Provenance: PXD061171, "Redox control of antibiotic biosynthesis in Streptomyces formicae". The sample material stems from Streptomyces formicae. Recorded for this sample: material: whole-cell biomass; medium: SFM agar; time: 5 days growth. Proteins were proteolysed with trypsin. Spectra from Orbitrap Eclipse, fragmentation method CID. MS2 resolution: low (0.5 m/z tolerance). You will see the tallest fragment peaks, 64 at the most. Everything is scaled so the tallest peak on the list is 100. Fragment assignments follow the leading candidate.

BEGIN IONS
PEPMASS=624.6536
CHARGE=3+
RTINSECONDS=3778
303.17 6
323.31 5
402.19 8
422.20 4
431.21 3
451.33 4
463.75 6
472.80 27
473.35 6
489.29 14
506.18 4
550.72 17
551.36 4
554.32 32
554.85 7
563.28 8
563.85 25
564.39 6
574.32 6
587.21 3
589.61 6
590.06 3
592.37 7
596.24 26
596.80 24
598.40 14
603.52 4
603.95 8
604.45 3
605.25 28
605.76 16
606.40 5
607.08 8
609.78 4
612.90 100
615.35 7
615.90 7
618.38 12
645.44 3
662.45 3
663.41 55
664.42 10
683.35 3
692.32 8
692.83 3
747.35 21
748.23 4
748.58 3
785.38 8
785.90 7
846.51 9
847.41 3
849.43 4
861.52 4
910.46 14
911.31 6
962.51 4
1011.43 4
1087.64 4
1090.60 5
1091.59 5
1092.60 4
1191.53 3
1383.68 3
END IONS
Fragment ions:
y2: 303.17
y3: 489.29
y4: 618.38
y5: 747.35
y6: 910.46
y7: 1011.43
y7(2+): 506.18
y9(2+): 605.25
b3: 592.37
b4: 663.41
b6: 861.52
b7: 962.51
b10: 1383.68
b11(2+): 785.38
b12(2+): 849.43
y9-H2O: 1191.53
y9-H2O(2+): 596.24
b4-H2O: 645.44
b7-H2O(2+): 472.80
b8-H2O(2+): 554.32
b10-H2O(2+): 683.35
b4 M+1: 664.42
y5 M+1: 748.23
y6 M+1: 911.31
Interpretation: (tmtpro)-VTSAPTTYEEWQR
Certainty: 0.99
Next best: none
Modifications: a TMTpro tag on the N-terminus | Formula: C77[13C]7H127N19[15N]2O27 | Termini: one end was not made by the enzyme | Order taken from the database: V1-S3, P5-T6